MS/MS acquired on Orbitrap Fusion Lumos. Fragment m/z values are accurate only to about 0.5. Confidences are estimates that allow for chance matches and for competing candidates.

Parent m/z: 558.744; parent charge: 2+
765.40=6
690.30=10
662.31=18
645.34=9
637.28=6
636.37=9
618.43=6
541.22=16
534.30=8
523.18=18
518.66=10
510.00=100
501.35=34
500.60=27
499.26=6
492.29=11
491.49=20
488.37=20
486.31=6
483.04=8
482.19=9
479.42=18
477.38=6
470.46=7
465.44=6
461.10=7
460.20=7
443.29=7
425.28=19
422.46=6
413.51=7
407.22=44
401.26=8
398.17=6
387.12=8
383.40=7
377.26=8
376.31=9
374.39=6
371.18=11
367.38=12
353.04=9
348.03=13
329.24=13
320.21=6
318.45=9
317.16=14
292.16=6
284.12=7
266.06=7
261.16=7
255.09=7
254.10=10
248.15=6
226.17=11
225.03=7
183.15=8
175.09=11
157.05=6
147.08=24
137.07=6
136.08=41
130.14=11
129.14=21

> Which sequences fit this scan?
AS(ph)LEHQSHK [99%]

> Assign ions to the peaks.
129.14: y1-H2O, 147.08: y1, 254.10: b3-H3PO4, 284.12: y2, 371.18: y3, 499.26: y4, 510.00: precursor-H3PO4(2+), 523.18: y8(2+), 636.37: y5, 765.40: y6